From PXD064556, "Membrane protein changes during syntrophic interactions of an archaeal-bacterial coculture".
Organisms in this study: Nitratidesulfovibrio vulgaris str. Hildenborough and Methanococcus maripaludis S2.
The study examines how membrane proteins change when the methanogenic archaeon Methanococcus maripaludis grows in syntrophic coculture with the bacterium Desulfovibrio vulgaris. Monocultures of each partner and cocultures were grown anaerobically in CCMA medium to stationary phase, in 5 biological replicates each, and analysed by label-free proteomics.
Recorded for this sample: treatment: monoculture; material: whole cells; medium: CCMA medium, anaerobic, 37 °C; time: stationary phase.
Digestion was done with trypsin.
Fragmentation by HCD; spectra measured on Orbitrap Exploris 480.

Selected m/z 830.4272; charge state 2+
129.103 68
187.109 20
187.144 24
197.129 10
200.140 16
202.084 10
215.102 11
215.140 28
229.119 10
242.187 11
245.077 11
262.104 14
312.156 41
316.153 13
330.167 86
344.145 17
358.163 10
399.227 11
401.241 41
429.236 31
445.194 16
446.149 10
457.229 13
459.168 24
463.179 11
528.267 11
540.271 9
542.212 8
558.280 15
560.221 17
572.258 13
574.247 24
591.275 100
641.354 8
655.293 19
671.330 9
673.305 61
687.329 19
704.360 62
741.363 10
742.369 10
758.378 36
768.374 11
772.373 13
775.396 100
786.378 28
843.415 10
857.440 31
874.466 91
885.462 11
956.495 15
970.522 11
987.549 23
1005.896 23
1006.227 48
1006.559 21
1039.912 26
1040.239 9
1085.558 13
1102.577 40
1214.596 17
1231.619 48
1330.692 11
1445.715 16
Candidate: LTDVEDIVALKNSNE
Probability correct: 99%
Molecular formula: C70H118N18O28 | Theoretical neutral mass: 1658.8363 Da | Mass error: +2.1 ppm | Cleavages seen: 11 of 14 | Precursor neutral mass: 1658.840 Da
Fragment assignments: internal DV-CO = 187.11 | a2 = 187.14 | b2-H2O = 197.13 | internal NS = 202.08 | internal DV = 215.10 | b2 = 215.14 | internal VE = 229.12 | internal LK = 242.19 | y2-NH3 = 245.08 | y2 = 262.10 | b3-H2O = 312.16 | internal TDV = 316.15 | b3 = 330.17 | internal DVE = 344.15 | internal EDI = 358.16 | internal DIVA = 399.23 | a4 = 401.24 | b4 = 429.24 | internal TDVE = 445.19 | y4-NH3 = 446.15 | internal VEDI = 457.23 | y4 = 463.18 | b5-H2O = 540.27 | b5 = 558.28 | y5-NH3 = 574.25 | y5 = 591.28 | b6-H2O = 655.29 | b6 = 673.31 | y6-NH3 = 687.33 | y6 = 704.36 | b7-H2O = 768.37 | y7 = 775.40 | y8-NH3 = 857.44 | y8 = 874.47 | b8 = 885.46 | b9 = 956.50 | y9-NH3 = 970.52 | y9 = 987.55 | y10-NH3 = 1085.56 | y10 = 1102.58 | y11-NH3 = 1214.60 | y11 = 1231.62 | y12 = 1330.69 | y13 = 1445.72